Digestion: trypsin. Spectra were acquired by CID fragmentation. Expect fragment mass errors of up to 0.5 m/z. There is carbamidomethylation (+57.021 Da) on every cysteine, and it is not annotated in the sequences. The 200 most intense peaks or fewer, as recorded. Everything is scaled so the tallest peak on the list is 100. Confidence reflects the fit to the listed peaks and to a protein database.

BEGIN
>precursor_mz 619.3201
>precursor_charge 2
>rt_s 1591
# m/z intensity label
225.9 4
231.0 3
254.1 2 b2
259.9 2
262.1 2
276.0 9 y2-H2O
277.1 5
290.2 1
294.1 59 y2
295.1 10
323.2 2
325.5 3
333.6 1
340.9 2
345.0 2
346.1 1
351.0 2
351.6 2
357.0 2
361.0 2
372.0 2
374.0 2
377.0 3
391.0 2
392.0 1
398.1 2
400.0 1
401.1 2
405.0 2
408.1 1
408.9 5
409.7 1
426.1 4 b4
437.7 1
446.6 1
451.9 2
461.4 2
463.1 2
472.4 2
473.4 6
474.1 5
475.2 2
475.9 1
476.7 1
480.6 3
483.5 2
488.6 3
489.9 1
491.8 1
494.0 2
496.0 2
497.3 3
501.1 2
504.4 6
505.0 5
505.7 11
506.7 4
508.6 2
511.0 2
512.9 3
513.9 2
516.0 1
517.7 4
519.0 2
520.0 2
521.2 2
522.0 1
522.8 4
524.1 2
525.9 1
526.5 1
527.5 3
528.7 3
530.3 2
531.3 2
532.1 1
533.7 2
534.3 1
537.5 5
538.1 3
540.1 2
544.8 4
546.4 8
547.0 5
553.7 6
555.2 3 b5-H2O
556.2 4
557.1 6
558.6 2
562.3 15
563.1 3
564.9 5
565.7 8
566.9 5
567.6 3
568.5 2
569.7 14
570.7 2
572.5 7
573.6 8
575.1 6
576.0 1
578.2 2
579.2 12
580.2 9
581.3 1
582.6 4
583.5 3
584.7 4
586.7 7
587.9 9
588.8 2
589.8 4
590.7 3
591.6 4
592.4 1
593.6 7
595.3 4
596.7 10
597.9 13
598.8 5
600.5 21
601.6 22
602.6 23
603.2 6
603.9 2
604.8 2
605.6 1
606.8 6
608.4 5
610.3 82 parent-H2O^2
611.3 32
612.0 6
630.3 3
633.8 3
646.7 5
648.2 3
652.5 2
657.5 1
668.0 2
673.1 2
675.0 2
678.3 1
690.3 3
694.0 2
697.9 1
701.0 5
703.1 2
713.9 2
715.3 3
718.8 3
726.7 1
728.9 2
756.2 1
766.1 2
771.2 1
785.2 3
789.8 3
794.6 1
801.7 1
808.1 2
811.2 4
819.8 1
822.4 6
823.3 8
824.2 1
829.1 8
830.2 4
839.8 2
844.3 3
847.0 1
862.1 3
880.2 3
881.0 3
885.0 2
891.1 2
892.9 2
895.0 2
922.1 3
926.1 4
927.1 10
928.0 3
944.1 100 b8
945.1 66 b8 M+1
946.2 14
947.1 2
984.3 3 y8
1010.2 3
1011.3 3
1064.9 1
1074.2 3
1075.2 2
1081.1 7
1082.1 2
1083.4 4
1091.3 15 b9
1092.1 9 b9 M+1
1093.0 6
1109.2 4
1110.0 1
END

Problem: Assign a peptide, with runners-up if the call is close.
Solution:
1) RPATFQQDFK (confidence 99%)

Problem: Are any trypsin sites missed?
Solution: There are none.